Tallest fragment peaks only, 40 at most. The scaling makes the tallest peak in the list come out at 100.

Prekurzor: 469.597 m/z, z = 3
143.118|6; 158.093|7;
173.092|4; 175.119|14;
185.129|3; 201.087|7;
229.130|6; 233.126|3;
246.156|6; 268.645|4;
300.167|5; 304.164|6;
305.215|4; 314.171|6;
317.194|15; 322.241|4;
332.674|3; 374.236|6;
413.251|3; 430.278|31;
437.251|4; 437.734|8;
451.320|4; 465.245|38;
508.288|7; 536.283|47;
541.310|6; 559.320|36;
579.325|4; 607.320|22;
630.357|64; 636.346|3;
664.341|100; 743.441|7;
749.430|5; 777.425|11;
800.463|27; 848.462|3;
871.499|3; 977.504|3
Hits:
  [TMTpro]-C[Carbamidomethyl]AAGLAELAAR, probability 99%
PTMs: a TMTpro tag on the N-terminus and carbamidomethylation on C1 | Elemental formula: C53[13C]7H104N16[15N]2O18S | Calculated monoisotopic mass: 1405.7672 Da | Intensity explained: 92% | From protein: COP9 signalosome complex subunit 1 (Gps1, Q99LD4) | Protein's organism: Mus musculus | Order taken from the database: none
Peaks accounted for: 158.093 -> y1-NH3, 173.092 -> int AE-CO, 175.119 -> y1, 185.129 -> int LA, 201.087 -> int AE, 229.130 -> y2-NH3, 246.156 -> y2, 300.167 -> y3-NH3, 305.215 -> intact tag, 314.171 -> int LAE, 317.194 -> y3, 413.251 -> y4-NH3, 430.278 -> y4, 437.251 -> a1, 465.245 -> b1, 508.288 -> a2, 536.283 -> b2, 541.310 -> y5-H2O, 559.320 -> y5, 579.325 -> a3, 607.320 -> b3, 630.357 -> y6, 636.346 -> a4, 664.341 -> b4, 743.441 -> y7, 749.430 -> a5, 777.425 -> b5, 800.463 -> y8, 848.462 -> b6, 871.499 -> y9, 977.504 -> b7

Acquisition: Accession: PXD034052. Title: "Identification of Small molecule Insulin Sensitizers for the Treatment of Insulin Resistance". Sample: Mus musculus. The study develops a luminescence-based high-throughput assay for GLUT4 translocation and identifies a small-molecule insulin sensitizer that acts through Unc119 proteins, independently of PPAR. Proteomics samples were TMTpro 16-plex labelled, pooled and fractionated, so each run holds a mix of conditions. Recorded for this sample: multiplex: pooled TMTpro-16plex channels of mixed experimental conditions. The proteins were cleaved with trypsin. Acquired on Orbitrap Eclipse with HCD.